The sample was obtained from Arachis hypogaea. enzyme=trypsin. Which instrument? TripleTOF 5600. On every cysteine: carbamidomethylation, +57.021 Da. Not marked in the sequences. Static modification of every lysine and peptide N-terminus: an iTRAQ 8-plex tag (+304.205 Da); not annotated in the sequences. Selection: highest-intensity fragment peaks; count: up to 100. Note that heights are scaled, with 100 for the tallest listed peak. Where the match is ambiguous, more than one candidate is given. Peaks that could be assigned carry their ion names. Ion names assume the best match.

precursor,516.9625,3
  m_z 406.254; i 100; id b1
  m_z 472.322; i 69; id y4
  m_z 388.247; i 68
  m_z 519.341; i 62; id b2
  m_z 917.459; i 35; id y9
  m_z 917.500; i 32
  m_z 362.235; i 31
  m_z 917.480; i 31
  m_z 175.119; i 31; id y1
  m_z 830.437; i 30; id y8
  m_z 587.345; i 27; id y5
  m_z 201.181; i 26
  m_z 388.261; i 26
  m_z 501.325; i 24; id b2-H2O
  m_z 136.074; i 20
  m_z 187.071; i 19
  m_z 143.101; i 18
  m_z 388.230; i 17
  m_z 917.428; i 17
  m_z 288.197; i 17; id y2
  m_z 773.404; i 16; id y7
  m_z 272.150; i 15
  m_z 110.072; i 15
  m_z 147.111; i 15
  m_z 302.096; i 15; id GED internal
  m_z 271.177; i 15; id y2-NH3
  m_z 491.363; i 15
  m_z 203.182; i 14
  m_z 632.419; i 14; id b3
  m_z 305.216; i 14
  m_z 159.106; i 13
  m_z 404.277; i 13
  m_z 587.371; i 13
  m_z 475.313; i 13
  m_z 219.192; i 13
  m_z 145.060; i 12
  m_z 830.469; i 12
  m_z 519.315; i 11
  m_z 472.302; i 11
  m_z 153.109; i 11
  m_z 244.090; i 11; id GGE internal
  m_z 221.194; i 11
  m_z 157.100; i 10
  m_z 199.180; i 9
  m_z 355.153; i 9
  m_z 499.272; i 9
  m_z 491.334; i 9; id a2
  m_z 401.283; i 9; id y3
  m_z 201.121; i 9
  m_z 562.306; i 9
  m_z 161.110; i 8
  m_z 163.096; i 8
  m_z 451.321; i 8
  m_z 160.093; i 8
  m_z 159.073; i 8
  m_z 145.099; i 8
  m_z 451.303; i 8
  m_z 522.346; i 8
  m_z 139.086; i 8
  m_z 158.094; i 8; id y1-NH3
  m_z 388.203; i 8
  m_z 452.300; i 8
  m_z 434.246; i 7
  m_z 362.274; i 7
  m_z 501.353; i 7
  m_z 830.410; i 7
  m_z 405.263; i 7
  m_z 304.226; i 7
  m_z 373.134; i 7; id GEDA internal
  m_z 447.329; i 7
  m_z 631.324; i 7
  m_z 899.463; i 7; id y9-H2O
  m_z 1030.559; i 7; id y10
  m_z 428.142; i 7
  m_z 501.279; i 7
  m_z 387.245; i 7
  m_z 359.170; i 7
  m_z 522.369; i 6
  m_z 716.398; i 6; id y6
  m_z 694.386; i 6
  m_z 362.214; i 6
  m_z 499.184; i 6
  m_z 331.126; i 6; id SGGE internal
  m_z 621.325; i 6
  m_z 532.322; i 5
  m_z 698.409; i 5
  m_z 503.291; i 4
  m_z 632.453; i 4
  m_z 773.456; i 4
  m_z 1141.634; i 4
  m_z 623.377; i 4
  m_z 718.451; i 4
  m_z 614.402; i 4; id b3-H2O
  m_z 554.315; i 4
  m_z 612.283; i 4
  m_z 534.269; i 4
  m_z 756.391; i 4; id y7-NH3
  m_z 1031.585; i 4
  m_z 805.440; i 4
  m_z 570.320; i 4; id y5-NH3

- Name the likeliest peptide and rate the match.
  TIISGGEDAIIR [99%]